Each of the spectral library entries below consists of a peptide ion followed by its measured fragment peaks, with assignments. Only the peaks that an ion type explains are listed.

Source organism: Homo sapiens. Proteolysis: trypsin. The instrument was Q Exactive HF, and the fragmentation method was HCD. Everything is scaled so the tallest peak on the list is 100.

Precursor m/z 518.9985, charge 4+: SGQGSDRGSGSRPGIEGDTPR
145.061;17 [b2] / 158.092;6 [y1-17] / 175.119;15 [y1] / 255.145;5 [y2-17] / 272.172;5 [y2] / 273.119;6 [b3] / 373.219;24 [y3] / 514.597;12 [y15^3] / 545.268;8 [y5] / 581.950;11 [y17^3] /
600.957;100 [y18^3] / 643.643;35 [y19^3] / 662.650;29 [y20^3] / 674.311;4 [y6] / 693.341;8 [y14^2] / 941.466;7 [y9]
Est. probability: 0.99